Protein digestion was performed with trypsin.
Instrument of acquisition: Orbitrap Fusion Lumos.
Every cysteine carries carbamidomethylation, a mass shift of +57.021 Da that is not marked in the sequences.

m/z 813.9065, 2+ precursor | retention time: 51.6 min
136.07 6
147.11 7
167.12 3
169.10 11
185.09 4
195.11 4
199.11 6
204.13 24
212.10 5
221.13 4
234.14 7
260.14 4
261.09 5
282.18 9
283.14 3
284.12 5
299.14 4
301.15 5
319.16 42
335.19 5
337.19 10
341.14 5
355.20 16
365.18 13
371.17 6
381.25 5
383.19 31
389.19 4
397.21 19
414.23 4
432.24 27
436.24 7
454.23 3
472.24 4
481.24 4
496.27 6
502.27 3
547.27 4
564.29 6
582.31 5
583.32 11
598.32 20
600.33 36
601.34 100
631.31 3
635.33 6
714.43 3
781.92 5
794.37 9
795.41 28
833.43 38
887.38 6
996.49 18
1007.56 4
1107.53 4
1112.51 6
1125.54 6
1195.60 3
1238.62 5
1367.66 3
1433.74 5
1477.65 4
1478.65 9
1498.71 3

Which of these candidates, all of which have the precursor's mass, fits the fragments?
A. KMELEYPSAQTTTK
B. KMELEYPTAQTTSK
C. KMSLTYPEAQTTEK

B (KMELEYPTAQTTSK).

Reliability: very high
What each peak is: 136.07 [Y immonium] | 147.11 [y1] | 234.14 [y2] | 260.14 [b2] | 283.14 [internal-TAQ-H2O] | 301.15 [internal-TAQ] | 335.19 [y3] | 371.17 [b3-H2O] | 389.19 [b3] | 436.24 [y4] | 502.27 [b4] | 547.27 [y5-NH3] | 564.29 [y5] | 631.31 [b5] | 635.33 [y6] | 794.37 [b6] | 833.43 [y8] | 996.49 [y9] | 1107.53 [y10-H2O] | 1125.54 [y10] | 1238.62 [y11] | 1367.66 [y12] | 1498.71 [y13]